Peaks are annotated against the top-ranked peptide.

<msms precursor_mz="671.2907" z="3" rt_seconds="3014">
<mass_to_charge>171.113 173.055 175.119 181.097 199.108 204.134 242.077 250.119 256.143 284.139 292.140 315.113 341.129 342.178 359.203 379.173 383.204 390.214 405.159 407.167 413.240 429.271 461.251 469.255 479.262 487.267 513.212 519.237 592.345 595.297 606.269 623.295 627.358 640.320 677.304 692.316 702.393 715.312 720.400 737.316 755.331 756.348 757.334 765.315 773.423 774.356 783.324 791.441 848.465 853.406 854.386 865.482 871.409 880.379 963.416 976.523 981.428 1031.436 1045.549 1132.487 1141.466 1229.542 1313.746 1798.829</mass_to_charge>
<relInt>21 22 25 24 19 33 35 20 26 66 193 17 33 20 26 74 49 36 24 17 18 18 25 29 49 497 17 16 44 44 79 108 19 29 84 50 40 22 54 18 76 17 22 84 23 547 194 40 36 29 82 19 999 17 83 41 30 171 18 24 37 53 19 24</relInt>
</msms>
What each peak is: {"171.113": "internal-PT-CO", "175.119": "y1", "181.097": "internal-PT-H2O", "199.108": "internal-PT", "292.140": "b2", "342.178": "y3-NH3", "359.203": "y3", "379.173": "b3", "405.159": "internal-PFC[Carbamidomethyl]", "513.212": "internal-PPASC[Carbamidomethyl]", "519.237": "y4", "595.297": "a5", "606.269": "y5", "623.295": "b5", "677.304": "y6", "755.331": "a6", "756.348": "y7-H2O", "757.334": "y7-NH3", "765.315": "b6-H2O", "774.356": "y7", "783.324": "b6", "853.406": "y8-H2O", "854.386": "y8-NH3", "871.409": "y8", "880.379": "b7", "963.416": "b8-H2O", "981.428": "b8", "1031.436": "y9", "1132.487": "y10", "1141.466": "b9", "1229.542": "y11"}
Candidate peptides: {"PH[Carbamidomethyl]SPFC[Carbamidomethyl]PTC[Carbamidomethyl]PPASC[Carbamidomethyl]PSR": "fair", "[Carbamidomethyl]-PHSPFC[Carbamidomethyl]PTC[Carbamidomethyl]PPASC[Carbamidomethyl]PSR": "speculative"}
The fragments leave the site open.

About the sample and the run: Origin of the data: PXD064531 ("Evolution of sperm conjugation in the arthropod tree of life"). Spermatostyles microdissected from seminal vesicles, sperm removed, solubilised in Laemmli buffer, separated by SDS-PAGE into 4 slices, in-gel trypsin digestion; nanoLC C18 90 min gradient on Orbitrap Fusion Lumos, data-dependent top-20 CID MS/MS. The proteins underwent trypsin digestion. The instrument in this experiment was Orbitrap Fusion Lumos.